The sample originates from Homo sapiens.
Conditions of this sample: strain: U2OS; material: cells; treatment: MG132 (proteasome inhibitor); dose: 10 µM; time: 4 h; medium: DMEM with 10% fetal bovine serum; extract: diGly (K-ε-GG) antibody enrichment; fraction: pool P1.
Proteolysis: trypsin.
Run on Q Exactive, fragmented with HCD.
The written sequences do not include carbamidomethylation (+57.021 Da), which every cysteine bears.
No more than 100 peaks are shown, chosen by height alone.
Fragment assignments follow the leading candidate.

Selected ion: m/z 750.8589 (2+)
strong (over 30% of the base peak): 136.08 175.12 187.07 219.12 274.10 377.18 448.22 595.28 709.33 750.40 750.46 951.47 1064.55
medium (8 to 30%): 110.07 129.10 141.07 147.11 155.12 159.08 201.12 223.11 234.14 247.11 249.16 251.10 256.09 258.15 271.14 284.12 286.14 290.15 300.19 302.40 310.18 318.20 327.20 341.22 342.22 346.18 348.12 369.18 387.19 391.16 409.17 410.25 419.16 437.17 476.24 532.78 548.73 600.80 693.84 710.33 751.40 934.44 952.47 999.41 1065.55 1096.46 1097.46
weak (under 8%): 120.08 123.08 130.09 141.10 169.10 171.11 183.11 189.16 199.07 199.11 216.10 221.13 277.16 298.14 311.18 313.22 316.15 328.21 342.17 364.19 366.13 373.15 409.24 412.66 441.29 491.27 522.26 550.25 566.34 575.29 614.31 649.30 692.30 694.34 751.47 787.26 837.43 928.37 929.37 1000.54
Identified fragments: [(175.12, "y1+ +R"), (290.15, "y2+ +D"), (377.18, "y3+ +S"), (448.22, "y4+ +A"), (595.28, "y5+ +F"), (709.33, "y6+ +N"), (951.47, "y7+ +K[GG]"), (476.24, "y7++"), (1064.55, "y8+ +L"), (532.78, "y8++"), (614.31, "y9++ +Y"), (187.07, "b2+ +AD"), (274.10, "b3+ +S"), (437.17, "b4+ +Y"), (550.25, "b5+ +L"), (692.30, "y6-NH3+"), (934.44, "y7-NH3+"), (256.09, "b3-H2O+"), (419.16, "b4-H2O+"), (159.08, "a2+"), (409.17, "a4+"), (522.26, "a5+"), (223.11, "int SY-CO"), (249.16, "int YL-CO"), (251.10, "int SY"), (277.16, "int YL"), (346.18, "int SYL-H2O"), (348.12, "int DSY-H2O"), (364.19, "int SYL"), (366.13, "int DSY"), (575.29, "int K[GG]NFA"), (120.08, "immonium F"), (136.08, "immonium Y"), (710.33, "y6+ iso1"), (952.47, "y7+ iso1"), (1065.55, "y8+ iso1")]
Putative peptide: ADSYLK[GG]NFASDR
Confidence: 99%
Modifications: a diglycine remnant of ubiquitin on K6
Elemental formula: C64H97N19O23
Theoretical neutral mass: 1499.7005 Da
Error: +1.8 ppm
Cleavages seen: 10 of 11
Source protein: Protein N-terminal glutamine amidohydrolase (NTAQ1, Q96HA8)
Protein positions: 135-146
Taxon: Homo sapiens
Neutral mass: 1499.703 Da
Order taken from the database: A1-D2